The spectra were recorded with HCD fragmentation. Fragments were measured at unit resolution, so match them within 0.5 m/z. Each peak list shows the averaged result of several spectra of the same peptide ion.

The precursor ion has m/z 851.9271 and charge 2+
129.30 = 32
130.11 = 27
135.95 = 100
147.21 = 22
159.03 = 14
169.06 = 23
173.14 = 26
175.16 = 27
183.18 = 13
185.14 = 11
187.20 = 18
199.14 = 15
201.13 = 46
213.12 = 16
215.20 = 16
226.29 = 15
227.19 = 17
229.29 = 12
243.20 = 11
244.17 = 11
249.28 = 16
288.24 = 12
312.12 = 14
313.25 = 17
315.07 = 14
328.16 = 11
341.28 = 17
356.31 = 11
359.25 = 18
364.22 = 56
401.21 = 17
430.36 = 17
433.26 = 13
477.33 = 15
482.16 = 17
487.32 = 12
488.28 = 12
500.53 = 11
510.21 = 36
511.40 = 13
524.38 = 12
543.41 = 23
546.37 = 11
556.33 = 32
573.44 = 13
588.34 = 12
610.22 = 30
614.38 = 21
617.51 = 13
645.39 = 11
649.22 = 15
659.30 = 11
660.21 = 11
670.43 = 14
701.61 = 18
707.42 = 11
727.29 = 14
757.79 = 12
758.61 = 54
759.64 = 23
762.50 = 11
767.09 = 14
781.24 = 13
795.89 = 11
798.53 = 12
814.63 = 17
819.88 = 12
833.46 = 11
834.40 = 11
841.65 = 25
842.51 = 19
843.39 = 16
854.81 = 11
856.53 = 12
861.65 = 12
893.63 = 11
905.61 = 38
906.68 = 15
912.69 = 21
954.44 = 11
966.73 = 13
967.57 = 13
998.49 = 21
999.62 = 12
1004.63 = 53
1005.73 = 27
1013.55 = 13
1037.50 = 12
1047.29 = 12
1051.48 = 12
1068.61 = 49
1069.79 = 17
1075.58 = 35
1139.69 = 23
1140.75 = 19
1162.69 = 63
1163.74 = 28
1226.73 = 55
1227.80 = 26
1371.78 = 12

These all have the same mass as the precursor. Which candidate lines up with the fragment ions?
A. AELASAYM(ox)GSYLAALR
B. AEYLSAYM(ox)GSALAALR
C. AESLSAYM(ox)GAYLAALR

B.

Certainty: high, 99%
Peak annotations: y(1) +R 175.16; y(2) +L 288.24; y(3) +A 359.25; y(4) +A 430.36; y(5) +L 543.41; y(6) +A 614.38; y(7) +S 701.61; y(8) +G 758.61; y(9) +M(ox) 905.61; y(10) +Y 1068.61; y(11) +A 1139.69; y(12) +S 1226.73; y(13)²⁺ +L 670.43; b(2) +AE 201.13; b(3) +Y 364.22; b(4) +L 477.33; b(7) +SAY 798.53; y(3)-H2O 341.28; b(2)-H2O 183.18; b(5)-H2O 546.37; a(2) 173.14; imm Y 135.95; y(8) iso1 759.64; y(9) iso1 906.68; y(10) iso1 1069.79; y(11) iso1 1140.75; y(12) iso1 1227.80